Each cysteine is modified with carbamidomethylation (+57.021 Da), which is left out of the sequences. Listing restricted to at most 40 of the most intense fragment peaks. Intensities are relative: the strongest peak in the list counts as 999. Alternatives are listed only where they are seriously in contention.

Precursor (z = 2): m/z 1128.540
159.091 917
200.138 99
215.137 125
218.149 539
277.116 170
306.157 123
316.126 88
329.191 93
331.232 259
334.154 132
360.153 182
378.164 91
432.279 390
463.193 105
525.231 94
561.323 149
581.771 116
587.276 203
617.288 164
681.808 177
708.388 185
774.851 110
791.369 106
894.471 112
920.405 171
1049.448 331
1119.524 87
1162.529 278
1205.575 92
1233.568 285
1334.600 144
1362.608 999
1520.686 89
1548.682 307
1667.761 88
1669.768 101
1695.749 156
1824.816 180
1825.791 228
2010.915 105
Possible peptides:
1) TAREEGFEELAEWFETLAK - high, 99%
Elemental formula: C102H150N24O34; Cleavages seen: 13 of 18; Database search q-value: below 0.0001; Taxon: Nitrospira moscoviensis; Order not shown by the fragments: T1-R3, G6-F7, A18-K19
Identified fragments: 159.09: immonium W, 200.14: y2-18, 215.14: int TL, 218.15: y2, 277.12: int FE, 306.16: int WF-28, 316.13: int EW, 329.19: b3, 331.23: y3, 334.15: int WF, 360.15: int FET-18, 378.16: int FET, 432.28: y4, 463.19: int EWF, 525.23: b9(2+), 561.32: y5, 581.77: b10(2+), 587.28: b5, 617.29: b11(2+), 681.81: b12(2+), 708.39: y6, 774.85: b13(2+), 791.37: b7, 894.47: y7, 920.41: b8, 1049.45: b9, 1119.52: parent-18(2+), 1162.53: b10, 1205.58: a11, 1233.57: b11, 1362.61: b12, 1520.69: a13, 1548.68: b13, 1667.76: a14, 1695.75: b14, 1824.82: b15

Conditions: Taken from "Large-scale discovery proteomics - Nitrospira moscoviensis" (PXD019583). Sample from Nitrospira moscoviensis. The sample: run type: fraction series; strain: M-1; genome: NZ_CP011801.1; material: cells; medium: NOB mineral salts medium with nitrite; setting: membrane bioreactor, steady state; extract: soluble protein fraction, high pH reversed-phase fractionated; fraction: high pH fraction 6. The enzyme used for digestion was trypsin. The experiment used Q Exactive as its mass spectrometer.